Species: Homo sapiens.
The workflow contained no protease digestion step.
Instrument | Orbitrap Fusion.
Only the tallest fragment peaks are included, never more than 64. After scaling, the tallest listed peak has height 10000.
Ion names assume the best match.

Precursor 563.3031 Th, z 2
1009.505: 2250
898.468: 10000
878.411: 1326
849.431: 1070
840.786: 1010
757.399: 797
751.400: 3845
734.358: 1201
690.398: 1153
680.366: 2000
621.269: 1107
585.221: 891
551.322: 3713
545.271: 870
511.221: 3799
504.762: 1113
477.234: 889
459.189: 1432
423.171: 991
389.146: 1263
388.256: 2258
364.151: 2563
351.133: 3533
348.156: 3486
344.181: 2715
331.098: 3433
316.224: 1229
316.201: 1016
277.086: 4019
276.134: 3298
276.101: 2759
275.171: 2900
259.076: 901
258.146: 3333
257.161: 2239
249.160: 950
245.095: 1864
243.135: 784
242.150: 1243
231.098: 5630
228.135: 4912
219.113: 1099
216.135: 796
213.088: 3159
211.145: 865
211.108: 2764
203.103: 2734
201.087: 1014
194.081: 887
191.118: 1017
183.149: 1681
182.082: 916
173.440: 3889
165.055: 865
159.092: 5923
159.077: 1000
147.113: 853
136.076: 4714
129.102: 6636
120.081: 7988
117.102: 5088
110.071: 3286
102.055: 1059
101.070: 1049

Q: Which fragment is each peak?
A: Q immonium (101.070), E immonium (102.055), F immonium (120.081), y1-H2O (129.102), Y immonium (136.076), y1 (147.113), b2-NH3 (211.108), b2 (228.135), y2-H2O (257.161), y2-NH3 (258.146), y2 (275.171), int FAE (348.156), int AEY (364.151), y3 (388.256), int AEYI (477.234), y8-H2O++ (504.762), int FAEY (511.221), y4 (551.322), y5 (680.366), y6 (751.400), y7 (898.468), y8-NH3 (1009.505)

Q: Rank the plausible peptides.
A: VQFAEYIQK
Assignment confidence: very high

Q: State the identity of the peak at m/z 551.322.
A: You are looking at y4 at m/z 551.322, which corresponds to the last 4 residues (YIQK), charge 1+.

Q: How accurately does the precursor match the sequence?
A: Taking 563.3006 as the calculated m/z, the error equals +4.5 ppm.

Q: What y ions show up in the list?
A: y1, y2, y3, y4, y5, y6 and y7.